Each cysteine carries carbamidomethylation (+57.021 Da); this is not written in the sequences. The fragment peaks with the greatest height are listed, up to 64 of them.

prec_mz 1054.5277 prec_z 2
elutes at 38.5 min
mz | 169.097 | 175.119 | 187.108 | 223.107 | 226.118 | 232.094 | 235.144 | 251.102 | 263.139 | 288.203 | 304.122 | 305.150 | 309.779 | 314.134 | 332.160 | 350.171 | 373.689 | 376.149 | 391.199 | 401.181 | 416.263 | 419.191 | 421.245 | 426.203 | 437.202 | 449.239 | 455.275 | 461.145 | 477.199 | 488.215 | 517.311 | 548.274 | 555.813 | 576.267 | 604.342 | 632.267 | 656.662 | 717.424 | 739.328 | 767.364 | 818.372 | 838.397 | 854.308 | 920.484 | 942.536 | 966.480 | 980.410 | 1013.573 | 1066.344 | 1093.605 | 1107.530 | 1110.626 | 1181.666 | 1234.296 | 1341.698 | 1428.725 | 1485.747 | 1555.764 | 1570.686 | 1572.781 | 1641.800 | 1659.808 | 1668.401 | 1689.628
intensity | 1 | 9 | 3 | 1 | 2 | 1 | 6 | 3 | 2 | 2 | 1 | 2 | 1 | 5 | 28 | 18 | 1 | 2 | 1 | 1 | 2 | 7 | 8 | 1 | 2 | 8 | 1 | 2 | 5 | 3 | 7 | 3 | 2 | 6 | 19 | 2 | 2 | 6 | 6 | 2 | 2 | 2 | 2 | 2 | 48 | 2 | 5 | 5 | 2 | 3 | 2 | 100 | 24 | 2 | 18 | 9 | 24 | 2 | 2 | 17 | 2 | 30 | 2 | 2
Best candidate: VSYVSSGSCAPAPQLSTQIR
Probability correct: 99%
Modifications: only the fixed ones | Molecular formula: C89H146N26O31S | Calculated monoisotopic mass: 2107.0368 Da | Precursor error: +1.9 ppm | Bond coverage: 17 of 19 | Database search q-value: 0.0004 | Protein: Keratin 36 (KRT36, A0A452FUX2) | Protein positions: 419-438 | Species: Capra hircus | Order taken from the database: V1-S2, P13-Q14
What each peak is: 175.12 [y(1)], 288.20 [y(2)], 416.26 [y(3)], 517.31 [y(4)], 604.34 [y(5)], 717.42 [y(6)], 942.54 [y(8)], 1013.57 [y(9)], 1110.63 [y(10)], 555.81 [y(10) 2+], 1181.67 [y(11)], 1341.70 [y(12)], 1428.73 [y(13)], 1485.75 [y(14)], 1572.78 [y(15)], 1659.81 [y(16)], 187.11 [b(2)], 350.17 [b(3)], 449.24 [b(4)], 767.36 [b(8)], 1093.61 [y(10)-NH3], 1555.76 [y(15)-NH3], 1641.80 [y(16)-H2O], 169.10 [b(2)-H2O], 332.16 [b(3)-H2O], 980.41 [b(10)-H2O], 421.25 [a(4)], 223.11 [internal SY-CO], 226.12 [internal PQ], 232.09 [internal SSG], 235.14 [internal YV-CO], 251.10 [internal SY], 263.14 [internal YV], 437.20 [internal SYVS]

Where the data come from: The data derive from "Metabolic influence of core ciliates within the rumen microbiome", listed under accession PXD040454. Sample origin: Capra hircus. Proteolysis was carried out with trypsin. The peptides were measured on Q Exactive HF.